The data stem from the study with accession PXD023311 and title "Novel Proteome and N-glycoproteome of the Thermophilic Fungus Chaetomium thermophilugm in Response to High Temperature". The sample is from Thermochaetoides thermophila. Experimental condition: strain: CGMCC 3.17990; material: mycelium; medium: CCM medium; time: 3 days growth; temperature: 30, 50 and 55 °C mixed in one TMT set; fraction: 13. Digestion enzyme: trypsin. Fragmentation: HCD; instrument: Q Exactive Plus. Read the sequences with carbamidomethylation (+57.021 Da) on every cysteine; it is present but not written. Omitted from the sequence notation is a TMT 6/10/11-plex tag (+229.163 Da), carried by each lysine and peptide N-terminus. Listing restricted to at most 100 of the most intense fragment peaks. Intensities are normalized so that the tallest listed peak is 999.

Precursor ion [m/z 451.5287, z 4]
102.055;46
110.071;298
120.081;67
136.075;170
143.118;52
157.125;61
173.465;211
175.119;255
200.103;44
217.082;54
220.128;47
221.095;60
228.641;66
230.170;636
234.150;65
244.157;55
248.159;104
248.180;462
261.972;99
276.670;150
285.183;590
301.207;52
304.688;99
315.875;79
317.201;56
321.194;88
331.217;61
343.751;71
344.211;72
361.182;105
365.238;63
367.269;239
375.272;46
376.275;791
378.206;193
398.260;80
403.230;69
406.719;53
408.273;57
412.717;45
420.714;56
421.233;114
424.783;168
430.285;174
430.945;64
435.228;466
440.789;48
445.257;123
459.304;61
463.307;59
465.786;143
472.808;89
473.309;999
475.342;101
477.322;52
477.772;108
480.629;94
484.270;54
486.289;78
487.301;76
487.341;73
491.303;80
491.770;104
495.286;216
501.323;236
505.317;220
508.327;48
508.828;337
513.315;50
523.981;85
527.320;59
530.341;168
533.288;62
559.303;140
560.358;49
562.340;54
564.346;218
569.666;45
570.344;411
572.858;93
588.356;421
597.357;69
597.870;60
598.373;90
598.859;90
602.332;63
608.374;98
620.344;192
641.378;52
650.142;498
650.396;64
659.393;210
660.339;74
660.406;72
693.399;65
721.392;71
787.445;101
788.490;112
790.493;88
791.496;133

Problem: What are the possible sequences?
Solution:
- SLASAQAPDKK (confidence 0.99)

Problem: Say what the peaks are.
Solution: 473.309 y4^2+, 376.275 y1, 230.170 intact tag, 588.356 b4, 570.344 b4-H2O, 508.828 y5^2+, 367.269 y2^2+, 501.323 b3, 564.346 y6-NH3^2+, 659.393 b5, 430.285 b2, 424.783 y3^2+, 787.445 b6, 608.374 y7^2+, 572.858 y6^2+, 315.875 y4^3+, 344.211 y9^4+, 317.201 b1, 641.378 b5-H2O, 560.358 a4